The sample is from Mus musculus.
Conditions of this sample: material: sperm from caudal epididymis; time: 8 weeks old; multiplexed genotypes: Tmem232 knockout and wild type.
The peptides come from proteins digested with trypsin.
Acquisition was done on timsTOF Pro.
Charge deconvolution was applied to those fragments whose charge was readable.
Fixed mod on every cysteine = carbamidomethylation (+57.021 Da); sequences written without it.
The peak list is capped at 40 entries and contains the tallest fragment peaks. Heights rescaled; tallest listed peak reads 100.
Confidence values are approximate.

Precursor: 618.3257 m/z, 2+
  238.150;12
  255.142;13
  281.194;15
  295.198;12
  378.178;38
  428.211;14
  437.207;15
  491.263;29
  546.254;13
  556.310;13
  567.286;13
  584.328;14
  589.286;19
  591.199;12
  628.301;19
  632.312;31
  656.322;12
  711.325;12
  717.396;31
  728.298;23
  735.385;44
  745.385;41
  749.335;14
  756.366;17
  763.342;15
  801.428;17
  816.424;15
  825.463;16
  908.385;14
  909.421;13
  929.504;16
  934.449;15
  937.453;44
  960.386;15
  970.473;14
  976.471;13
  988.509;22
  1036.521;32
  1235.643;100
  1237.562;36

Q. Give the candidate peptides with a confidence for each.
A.
1. KAVSDMLIACK (99%)

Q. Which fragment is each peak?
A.
y(3) 378.18
y(4) 491.26
y(6) 735.39
y(8) 937.45
y(9) 1036.52
b(6) 632.31
b(7) 745.39
b(9) 929.50
b(3)-H2O 281.19
a(7) 717.40
precursor 1235.64

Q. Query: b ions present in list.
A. b6, b7 and b9.